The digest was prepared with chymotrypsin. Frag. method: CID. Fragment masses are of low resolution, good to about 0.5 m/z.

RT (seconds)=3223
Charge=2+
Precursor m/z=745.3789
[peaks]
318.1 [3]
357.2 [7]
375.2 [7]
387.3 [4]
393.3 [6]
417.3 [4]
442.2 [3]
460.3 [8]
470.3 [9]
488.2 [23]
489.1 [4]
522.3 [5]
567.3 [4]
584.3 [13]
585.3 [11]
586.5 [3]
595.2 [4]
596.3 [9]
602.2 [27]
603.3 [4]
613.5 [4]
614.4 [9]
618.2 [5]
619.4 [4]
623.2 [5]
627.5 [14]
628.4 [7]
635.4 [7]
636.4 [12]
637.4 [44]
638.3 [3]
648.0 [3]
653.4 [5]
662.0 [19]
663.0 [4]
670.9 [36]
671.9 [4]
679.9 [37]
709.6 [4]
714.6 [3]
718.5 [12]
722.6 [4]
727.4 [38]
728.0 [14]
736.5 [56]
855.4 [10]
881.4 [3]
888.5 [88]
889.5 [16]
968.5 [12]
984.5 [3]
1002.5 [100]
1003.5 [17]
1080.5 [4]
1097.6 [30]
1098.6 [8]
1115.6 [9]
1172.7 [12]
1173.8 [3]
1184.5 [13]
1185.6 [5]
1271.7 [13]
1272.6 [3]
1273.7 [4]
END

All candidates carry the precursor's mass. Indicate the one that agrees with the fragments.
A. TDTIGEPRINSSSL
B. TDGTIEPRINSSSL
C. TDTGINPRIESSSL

The answer is C, TDTGINPRIESSSL. b and y ions with a match: 14 for A, 13 for B and 21 for C.

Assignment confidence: firm
Explained peaks:
318.1,b3
357.2,b4-H2O
393.3,y4
460.3,a5
470.3,b5-H2O
488.2,b5
489.1,b5 M+1
522.3,y5
584.3,b6-H2O
602.2,b6
603.3,b6 M+1
618.2,y6-NH3
635.4,y6
636.4,b12^2+
637.4,y12^2+
679.9,b13^2+
736.5,p-H2O^2+
855.4,b8
888.5,y8
889.5,y8 M+1
968.5,b9
984.5,y9-H2O
1002.5,y9
1003.5,y9 M+1
1080.5,b10-NH3
1097.6,b10
1115.6,y10
1172.7,y11
1173.8,y11 M+1
1184.5,b11
1185.6,b11 M+1
1271.7,b12
1272.6,b12 M+1
1273.7,y12